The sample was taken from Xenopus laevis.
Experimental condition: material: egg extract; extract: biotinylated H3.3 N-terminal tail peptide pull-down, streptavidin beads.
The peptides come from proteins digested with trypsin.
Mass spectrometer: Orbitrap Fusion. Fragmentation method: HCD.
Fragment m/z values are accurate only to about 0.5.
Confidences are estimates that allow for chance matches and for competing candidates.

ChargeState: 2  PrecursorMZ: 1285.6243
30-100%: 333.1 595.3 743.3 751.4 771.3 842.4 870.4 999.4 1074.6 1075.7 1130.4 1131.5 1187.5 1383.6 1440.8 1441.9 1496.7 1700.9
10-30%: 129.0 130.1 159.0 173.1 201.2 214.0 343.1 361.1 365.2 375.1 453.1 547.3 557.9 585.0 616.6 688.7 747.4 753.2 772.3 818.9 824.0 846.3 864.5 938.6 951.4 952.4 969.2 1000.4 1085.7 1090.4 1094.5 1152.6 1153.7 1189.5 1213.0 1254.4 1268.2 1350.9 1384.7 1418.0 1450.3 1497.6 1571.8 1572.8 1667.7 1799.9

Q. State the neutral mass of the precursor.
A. 2569.234 Da, i.e. (m/z − 1.00728) × 2.

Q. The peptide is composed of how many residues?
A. Peptide length = 23 residues.

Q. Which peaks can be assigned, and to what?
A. {"365.2": "y3 +AFK", "595.3": "y5 +TE", "751.4": "y7 +GV", "864.5": "y8 +L", "1074.6": "y10 +PI", "1383.6": "y13 +PPD", "1440.8": "y14 +G", "1571.8": "y15 +M", "1700.9": "y16 +E", "1799.9": "y17 +V", "969.2": "y18(2+) +H", "361.1": "b3 +SSW", "547.3": "b4 +W", "771.3": "b6 +SH", "870.4": "b7 +V", "999.4": "b8 +E", "1130.4": "b9 +M", "1187.5": "b10 +G", "1496.7": "b13 +PPD", "129.0": "y1-H2O", "130.1": "y1-NH3", "343.1": "b3-H2O", "753.2": "b6-H2O", "333.1": "a3", "743.3": "a6", "1189.5": "y11 or y21-H2O(2+)", "159.0": "imm W", "1000.4": "b8+i", "1075.7": "y10+i", "1131.5": "b9+i", "1384.7": "y13+i", "1441.9": "y14+i", "1497.6": "b13+i", "1572.8": "y15+i"}

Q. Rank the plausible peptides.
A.
1) SSWWSHVEMGPPDPILGVTEAFK - 99%

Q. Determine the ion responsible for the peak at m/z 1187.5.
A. m/z: 1187.5 | Ion: b10 | Description: the first 10 residues (SSWWSHVEMG), charge 1+

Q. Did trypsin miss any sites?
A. None present.

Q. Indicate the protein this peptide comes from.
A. Aspartate aminotransferase (got2.L, Q7SZS3), residues 27 to 49; it is shared, with other genes numbering 2.